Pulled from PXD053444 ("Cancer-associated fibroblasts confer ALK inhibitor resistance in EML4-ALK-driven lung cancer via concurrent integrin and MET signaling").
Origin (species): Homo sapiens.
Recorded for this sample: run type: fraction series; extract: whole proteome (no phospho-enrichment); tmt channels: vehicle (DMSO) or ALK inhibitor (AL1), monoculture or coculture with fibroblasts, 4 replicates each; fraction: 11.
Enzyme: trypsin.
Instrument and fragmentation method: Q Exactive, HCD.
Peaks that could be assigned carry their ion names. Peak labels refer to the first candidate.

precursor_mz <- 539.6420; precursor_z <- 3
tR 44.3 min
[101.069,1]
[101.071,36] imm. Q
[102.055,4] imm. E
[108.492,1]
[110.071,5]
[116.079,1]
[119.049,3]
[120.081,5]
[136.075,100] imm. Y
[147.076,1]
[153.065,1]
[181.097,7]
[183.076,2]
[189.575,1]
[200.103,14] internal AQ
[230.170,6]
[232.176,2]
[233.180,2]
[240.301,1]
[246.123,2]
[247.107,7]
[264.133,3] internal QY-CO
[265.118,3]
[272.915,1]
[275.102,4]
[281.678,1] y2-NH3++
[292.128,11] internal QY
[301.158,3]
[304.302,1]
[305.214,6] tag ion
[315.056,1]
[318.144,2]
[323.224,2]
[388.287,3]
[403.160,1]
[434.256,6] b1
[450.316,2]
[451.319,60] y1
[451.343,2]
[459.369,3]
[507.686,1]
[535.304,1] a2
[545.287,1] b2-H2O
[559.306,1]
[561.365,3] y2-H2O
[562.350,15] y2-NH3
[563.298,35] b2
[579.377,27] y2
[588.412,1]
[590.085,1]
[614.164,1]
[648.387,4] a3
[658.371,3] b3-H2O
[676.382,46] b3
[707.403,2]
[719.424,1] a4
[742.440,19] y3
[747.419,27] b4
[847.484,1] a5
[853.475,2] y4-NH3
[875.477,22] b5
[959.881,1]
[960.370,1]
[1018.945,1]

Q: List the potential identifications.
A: (+304.21)-EELAQYQK(+304.21), 0.99

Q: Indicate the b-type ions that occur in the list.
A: b1, b2, b3, b4 and b5.